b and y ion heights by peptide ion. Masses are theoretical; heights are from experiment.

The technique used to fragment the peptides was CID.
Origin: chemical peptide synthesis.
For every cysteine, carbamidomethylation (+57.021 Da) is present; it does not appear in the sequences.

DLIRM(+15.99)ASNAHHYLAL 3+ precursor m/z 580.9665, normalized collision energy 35
m/z 203.139 intensité 7 "y2", m/z 229.118 intensité 1 "b2", m/z 316.223 intensité 1 "y3", m/z 323.173 intensité 1 "b5++", m/z 342.202 intensité 1 "b3", m/z 377.206 intensité 1 "y6++",
m/z 402.208 intensité 1 "b7++", m/z 412.724 intensité 1 "y7++", m/z 459.229 intensité 1 "b8++", m/z 479.286 intensité 1 "y4", m/z 494.748 intensité 1 "b9++", m/z 498.303 intensité 3 "b4",
m/z 563.277 intensité 6 "b10++", m/z 616.345 intensité 1 "y5", m/z 622.298 intensité 1 "y11++", m/z 631.807 intensité 18 "b11++", m/z 645.339 intensité 1 "b5", m/z 700.349 intensité 2 "y12++",
m/z 713.338 intensité 43 "b12++", m/z 716.376 intensité 1 "b6", m/z 753.404 intensité 2 "y6", m/z 756.891 intensité 3 "y13++", m/z 769.880 intensité 100 "b13++", m/z 803.408 intensité 1 "b7",
m/z 805.399 intensité 92 "b14++", m/z 813.433 intensité 1 "y14++", m/z 824.441 intensité 1 "y7", m/z 917.451 intensité 1 "b8", m/z 938.484 intensité 1 "y8", m/z 988.488 intensité 1 "b9",
m/z 1025.516 intensité 1 "y9", m/z 1125.547 intensité 1 "b10"

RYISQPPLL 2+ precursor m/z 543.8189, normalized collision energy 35
m/z 245.186 intensité 2 "y2", m/z 320.172 intensité 1 "b2", m/z 324.677 intensité 1 "b5++", m/z 342.239 intensité 2 "y3", m/z 373.203 intensité 3 "b6++", m/z 421.730 intensité 19 "b7++",
m/z 433.256 intensité 4 "b3", m/z 439.292 intensité 95 "y4", m/z 478.272 intensité 70 "b8++", m/z 520.288 intensité 5 "b4", m/z 567.350 intensité 2 "y5", m/z 648.346 intensité 100 "b5",
m/z 654.382 intensité 3 "y6", m/z 745.399 intensité 3 "b6", m/z 767.466 intensité 1 "y7", m/z 842.452 intensité 1 "b7", m/z 930.529 intensité 1 "y8", m/z 955.536 intensité 5 "b8"

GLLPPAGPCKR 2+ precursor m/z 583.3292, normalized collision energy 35
m/z 171.113 intensité 1 "b2", m/z 175.119 intensité 1 "y1", m/z 284.197 intensité 2 "b3", m/z 303.214 intensité 1 "y2", m/z 309.163 intensité 1 "y5++", m/z 344.682 intensité 1 "y6++",
m/z 381.250 intensité 2 "b4", m/z 393.208 intensité 4 "y7++", m/z 441.734 intensité 100 "y8++", m/z 463.245 intensité 1 "y3", m/z 478.302 intensité 1 "b5", m/z 496.273 intensité 1 "b10++",
m/z 498.276 intensité 11 "y9++", m/z 549.340 intensité 1 "b6", m/z 560.297 intensité 4 "y4", m/z 606.361 intensité 1 "b7", m/z 617.319 intensité 2 "y5", m/z 688.356 intensité 2 "y6",
m/z 703.414 intensité 1 "b8", m/z 785.409 intensité 7 "y7", m/z 863.444 intensité 1 "b9", m/z 882.461 intensité 16 "y8", m/z 991.539 intensité 1 "b10", m/z 995.545 intensité 1 "y9",
m/z 1108.630 intensité 1 "y10"

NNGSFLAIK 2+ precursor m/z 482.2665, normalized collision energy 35
m/z 147.113 intensité 11 "y1", m/z 222.663 intensité 1 "y4++", m/z 229.093 intensité 31 "b2", m/z 260.197 intensité 15 "y2", m/z 286.115 intensité 5 "b3", m/z 296.197 intensité 1 "y5++",
m/z 331.234 intensité 18 "y3", m/z 368.224 intensité 1 "y7++", m/z 373.147 intensité 5 "b4", m/z 425.245 intensité 1 "y8++", m/z 444.318 intensité 11 "y4", m/z 520.215 intensité 1 "b5",
m/z 591.386 intensité 29 "y5", m/z 633.299 intensité 2 "b6", m/z 678.419 intensité 17 "y6", m/z 704.336 intensité 3 "b7", m/z 735.440 intensité 100 "y7", m/z 817.420 intensité 7 "b8",
m/z 849.483 intensité 3 "y8"

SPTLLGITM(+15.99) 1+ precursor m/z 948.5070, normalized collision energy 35
m/z 267.101 intensité 2 "y2", m/z 380.185 intensité 1 "y3", m/z 399.224 intensité 5 "b4", m/z 437.206 intensité 7 "y4", m/z 512.308 intensité 24 "b5", m/z 550.291 intensité 20 "y5",
m/z 569.329 intensité 32 "b6", m/z 663.375 intensité 9 "y6", m/z 682.413 intensité 100 "b7", m/z 764.422 intensité 9 "y7", m/z 783.461 intensité 44 "b8", m/z 861.475 intensité 1 "y8"

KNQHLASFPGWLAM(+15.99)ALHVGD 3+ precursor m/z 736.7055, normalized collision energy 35
m/z 214.100 intensité 1 "y4++", m/z 243.145 intensité 5 "b2", m/z 290.135 intensité 5 "y3", m/z 306.161 intensité 1 "y6++", m/z 311.177 intensité 2 "b5++", m/z 346.696 intensité 2 "b6++",
m/z 371.204 intensité 2 "b3", m/z 390.212 intensité 7 "b7++", m/z 415.197 intensité 4 "y8++", m/z 427.194 intensité 29 "y4", m/z 463.746 intensité 17 "b8++", m/z 471.739 intensité 6 "y9++",
m/z 508.263 intensité 9 "b4", m/z 512.272 intensité 9 "b9++", m/z 540.278 intensité 12 "y5", m/z 593.290 intensité 9 "y11++", m/z 611.315 intensité 21 "y6", m/z 621.347 intensité 20 "b5",
m/z 633.823 intensité 37 "b11++", m/z 641.816 intensité 42 "y12++", m/z 690.365 intensité 100 "b12++", m/z 692.384 intensité 72 "b6", m/z 715.350 intensité 48 "y13++", m/z 725.883 intensité 36 "b13++",
m/z 758.350 intensité 17 "y7", m/z 779.416 intensité 7 "b7", m/z 794.385 intensité 6 "y15++", m/z 799.401 intensité 18 "b14++", m/z 829.387 intensité 51 "y8", m/z 834.919 intensité 13 "b15++",
m/z 850.927 intensité 3 "y16++", m/z 891.461 intensité 72 "b16++", m/z 919.456 intensité 7 "y17++", m/z 926.484 intensité 31 "b8", m/z 942.471 intensité 28 "y9", m/z 959.991 intensité 33 "b17++",
m/z 983.486 intensité 11 "y18++", m/z 1009.525 intensité 10 "b18++", m/z 1023.537 intensité 4 "b9", m/z 1038.036 intensité 5 "b19++", m/z 1040.507 intensité 7 "y19++", m/z 1080.558 intensité 6 "b10",
m/z 1128.551 intensité 7 "y10", m/z 1185.572 intensité 4 "y11", m/z 1266.638 intensité 2 "b11", m/z 1282.625 intensité 8 "y12", m/z 1379.722 intensité 2 "b12", m/z 1516.725 intensité 1 "y14",
m/z 1587.762 intensité 1 "y15"

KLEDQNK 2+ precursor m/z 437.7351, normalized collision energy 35
m/z 147.113 intensité 1 "y1", m/z 242.186 intensité 8 "b2", m/z 261.156 intensité 1 "y2", m/z 317.146 intensité 1 "y5++", m/z 364.682 intensité 2 "b6++", m/z 371.229 intensité 25 "b3",
m/z 486.256 intensité 1 "b4", m/z 504.241 intensité 71 "y4", m/z 614.314 intensité 7 "b5", m/z 633.284 intensité 100 "y5", m/z 728.357 intensité 2 "b6", m/z 746.368 intensité 1 "y6"

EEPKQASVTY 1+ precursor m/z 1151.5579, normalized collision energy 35
m/z 356.145 intensité 1 "b3", m/z 382.197 intensité 1 "y3", m/z 469.229 intensité 1 "y4", m/z 484.240 intensité 2 "b4", m/z 540.266 intensité 1 "y5", m/z 612.299 intensité 7 "b5",
m/z 668.325 intensité 7 "y6", m/z 683.336 intensité 5 "b6", m/z 770.368 intensité 4 "b7", m/z 796.420 intensité 2 "y7", m/z 869.436 intensité 20 "b8", m/z 893.473 intensité 100 "y8",
m/z 970.484 intensité 16 "b9", m/z 1022.515 intensité 5 "y9"

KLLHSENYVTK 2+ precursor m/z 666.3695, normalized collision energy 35
m/z 242.186 intensité 5 "b2", m/z 248.160 intensité 30 "y2", m/z 290.184 intensité 1 "b5++", m/z 347.229 intensité 10 "y3", m/z 355.270 intensité 18 "b3", m/z 377.193 intensité 2 "y6++",
m/z 411.727 intensité 1 "b7++", m/z 489.238 intensité 41 "y8++", m/z 492.329 intensité 45 "b4", m/z 493.259 intensité 36 "b8++", m/z 510.292 intensité 9 "y4", m/z 542.793 intensité 20 "b9++",
m/z 545.780 intensité 76 "y9++", m/z 579.361 intensité 11 "b5", m/z 593.317 intensité 54 "b10++", m/z 624.335 intensité 22 "y5", m/z 708.404 intensité 12 "b6", m/z 753.378 intensité 15 "y6",
m/z 822.447 intensité 13 "b7", m/z 840.410 intensité 100 "y7", m/z 977.469 intensité 85 "y8", m/z 985.510 intensité 17 "b8", m/z 1084.579 intensité 58 "b9", m/z 1090.553 intensité 43 "y9",
m/z 1185.626 intensité 21 "b10", m/z 1203.637 intensité 23 "y10"